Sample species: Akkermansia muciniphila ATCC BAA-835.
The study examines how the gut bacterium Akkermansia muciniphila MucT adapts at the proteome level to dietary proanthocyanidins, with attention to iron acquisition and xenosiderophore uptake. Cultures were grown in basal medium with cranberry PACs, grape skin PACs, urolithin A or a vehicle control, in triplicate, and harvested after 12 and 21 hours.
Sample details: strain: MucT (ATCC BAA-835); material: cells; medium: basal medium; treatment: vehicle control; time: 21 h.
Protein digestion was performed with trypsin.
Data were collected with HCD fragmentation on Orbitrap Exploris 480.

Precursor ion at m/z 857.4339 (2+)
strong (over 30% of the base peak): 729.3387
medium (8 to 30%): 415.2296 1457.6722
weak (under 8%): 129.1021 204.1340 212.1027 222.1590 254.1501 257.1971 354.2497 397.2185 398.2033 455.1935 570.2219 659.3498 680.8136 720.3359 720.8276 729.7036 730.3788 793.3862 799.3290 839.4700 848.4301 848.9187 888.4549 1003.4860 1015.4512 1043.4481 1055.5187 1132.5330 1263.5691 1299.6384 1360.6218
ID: KKPPMEDSAAPFPNGK (prob. 99%)
PTMs: none; Error: -1.4 ppm; Explained intensity: 90%; Bond coverage: 10 of 15; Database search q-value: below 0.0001
Fragment assignments: y1-H2O at 129.1021; y2 at 204.1340; internal PN at 212.1027; b2 at 257.1971; b3 at 354.2497; y4-H2O at 397.2185; y4-NH3 at 398.2033; y4 at 415.2296; internal PPME at 455.1935; internal PPMED at 570.2219; y6 at 659.3498; y13++ at 680.8136; y14-H2O++ at 720.3359; y14-NH3++ at 720.8276; y14++ at 729.3387; y15++ at 793.3862; precursor-H2O++ at 848.4301; precursor-NH3++ at 848.9187; y9 at 888.4549; y10 at 1003.4860; b10 at 1055.5187; y11 at 1132.5330; y12 at 1263.5691; b12 at 1299.6384; y13 at 1360.6218; y14 at 1457.6722